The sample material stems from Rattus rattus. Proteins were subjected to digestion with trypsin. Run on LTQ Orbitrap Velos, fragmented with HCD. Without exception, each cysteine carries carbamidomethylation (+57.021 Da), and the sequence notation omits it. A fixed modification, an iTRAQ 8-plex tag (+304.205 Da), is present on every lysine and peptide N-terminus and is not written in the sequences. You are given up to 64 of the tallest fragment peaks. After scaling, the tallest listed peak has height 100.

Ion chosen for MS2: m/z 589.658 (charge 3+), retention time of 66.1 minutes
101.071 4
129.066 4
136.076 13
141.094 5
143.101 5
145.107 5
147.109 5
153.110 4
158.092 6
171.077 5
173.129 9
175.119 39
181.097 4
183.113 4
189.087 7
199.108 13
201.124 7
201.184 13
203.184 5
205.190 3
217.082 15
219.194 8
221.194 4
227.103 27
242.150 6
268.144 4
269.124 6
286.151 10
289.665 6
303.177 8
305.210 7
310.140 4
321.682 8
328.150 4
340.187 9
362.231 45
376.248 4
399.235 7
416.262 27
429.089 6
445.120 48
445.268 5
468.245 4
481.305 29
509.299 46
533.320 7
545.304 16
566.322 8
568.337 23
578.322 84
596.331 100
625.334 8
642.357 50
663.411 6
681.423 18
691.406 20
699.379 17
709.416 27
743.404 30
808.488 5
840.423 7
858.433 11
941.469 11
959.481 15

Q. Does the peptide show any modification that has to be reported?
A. None.

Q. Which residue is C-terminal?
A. The residue is arginine (R).

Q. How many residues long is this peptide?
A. The peptide is 13 residues long.

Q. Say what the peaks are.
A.
596.331,b3
578.322,b3-H2O
642.357,y5
509.299,b2
362.231,b1
175.119,y1
743.404,y6
481.305,a2
227.103,internal-PE
416.262,y3
709.416,b4
568.337,a3
691.406,b4-H2O
681.423,a4
545.304,y4
217.082,internal-TD
959.481,y8
199.108,internal-TP
941.469,y8-H2O
858.433,y7
286.151,y2-NH3
340.187,internal-PEL
173.129,internal-SI-CO
321.682,y5++
303.177,y2
625.334,y5-NH3
840.423,y7-H2O
305.210,whole tag
399.235,y3-NH3
189.087,internal-TD-CO
201.124,internal-SI
242.150,internal-LQ
158.092,y1-NH3
808.488,b5
310.140,internal-TPE-H2O
328.150,internal-TPE
468.245,internal-PELQ
181.097,internal-TP-H2O
101.071,immonium Q
183.113,internal-SI-H2O

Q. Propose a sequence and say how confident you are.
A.
#1 GFSIVTDTPELQR: firm

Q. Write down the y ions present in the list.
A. y1, y2, y3, y4, y5, y6, y7 and y8.